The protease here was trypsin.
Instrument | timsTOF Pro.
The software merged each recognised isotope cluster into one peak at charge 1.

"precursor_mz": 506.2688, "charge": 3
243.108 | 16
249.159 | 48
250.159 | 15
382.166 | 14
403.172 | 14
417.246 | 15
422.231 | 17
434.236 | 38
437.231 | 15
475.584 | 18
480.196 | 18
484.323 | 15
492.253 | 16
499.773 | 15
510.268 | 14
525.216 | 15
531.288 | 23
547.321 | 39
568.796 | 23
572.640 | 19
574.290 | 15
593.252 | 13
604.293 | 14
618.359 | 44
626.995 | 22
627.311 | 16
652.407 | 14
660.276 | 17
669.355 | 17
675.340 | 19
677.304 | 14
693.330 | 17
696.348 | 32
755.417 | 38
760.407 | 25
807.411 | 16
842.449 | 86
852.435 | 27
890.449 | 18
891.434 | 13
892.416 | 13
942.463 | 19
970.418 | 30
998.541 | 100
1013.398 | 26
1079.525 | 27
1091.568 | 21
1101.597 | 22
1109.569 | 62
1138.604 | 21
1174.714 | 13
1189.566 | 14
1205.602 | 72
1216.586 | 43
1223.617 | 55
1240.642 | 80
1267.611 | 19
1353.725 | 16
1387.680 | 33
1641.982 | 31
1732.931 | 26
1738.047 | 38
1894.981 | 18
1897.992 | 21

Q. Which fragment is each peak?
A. 998.541 -> y9 | 842.449 -> y7 | 1240.642 -> y11 | 1109.569 -> y10-NH3 | 1223.617 -> y11-NH3 | 249.159 -> a2 | 618.359 -> y5 | 547.321 -> y4 | 434.236 -> y3 | 755.417 -> y6 | 675.340 -> b6 | 1353.725 -> y12 | 499.773 -> y9^2+

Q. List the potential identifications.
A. YINQGVSHALTWK, probability 0.99

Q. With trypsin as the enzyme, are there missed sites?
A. Count: 0.

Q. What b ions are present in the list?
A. b6.

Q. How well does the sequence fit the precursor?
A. With a calculated m/z of 506.2684, the error comes to +0.8 ppm.